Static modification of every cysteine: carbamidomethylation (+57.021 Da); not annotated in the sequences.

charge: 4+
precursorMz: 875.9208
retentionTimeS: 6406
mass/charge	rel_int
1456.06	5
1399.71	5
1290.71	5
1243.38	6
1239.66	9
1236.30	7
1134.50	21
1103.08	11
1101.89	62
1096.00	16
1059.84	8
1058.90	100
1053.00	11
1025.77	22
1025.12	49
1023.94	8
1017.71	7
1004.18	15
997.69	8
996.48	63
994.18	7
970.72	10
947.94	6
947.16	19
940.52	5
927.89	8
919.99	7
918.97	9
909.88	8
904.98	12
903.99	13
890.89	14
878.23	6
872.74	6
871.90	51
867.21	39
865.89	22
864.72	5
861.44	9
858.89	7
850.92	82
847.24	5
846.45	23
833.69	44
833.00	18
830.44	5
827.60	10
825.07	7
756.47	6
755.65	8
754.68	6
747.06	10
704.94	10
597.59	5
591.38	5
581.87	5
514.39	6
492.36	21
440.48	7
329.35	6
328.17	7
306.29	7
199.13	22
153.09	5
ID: TPETSFEDFADRLPDDARETLATFALVGEMR, 99%
Theoretical neutral mass: 3499.6566 Da
Mass error: -0.7 ppm
Bond coverage: 13 of 30
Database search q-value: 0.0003
Source protein: Phosphoenolpyruvate carboxylase (ppc, A0A1S1P929)
Protein's organism: Methylorubrum extorquens
Neutral mass: 3499.654 Da
Fragment assignments: 199.13 (b_2) | 306.29 (y_2) | 328.17 (b_3) | 492.36 (y_4) | 591.38 (y_5) | 754.68 (y_20+++) | 833.00 (y_15++) | 861.44 (b_15++) | 890.89 (y_16++) | 918.97 (b_16++) | 947.16 (y_25+++) | 996.48 (y_18++) | 1004.18 (b_27+++) | 1025.12 (y_27+++) | 1053.00 (y_19++) | 1058.90 (y_28+++) | 1101.89 (y_29+++) | 1239.66 (b_22++)

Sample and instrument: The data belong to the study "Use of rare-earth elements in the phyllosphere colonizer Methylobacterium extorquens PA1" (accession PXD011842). Sample organism: Methylorubrum extorquens PA1. Conditions of this sample: strain: PA1; material: bacterial cells. Proteins were digested with trypsin. Fragment spectra were generated by HCD and measured on Orbitrap Fusion. Fragment tolerance: 0.5 m/z.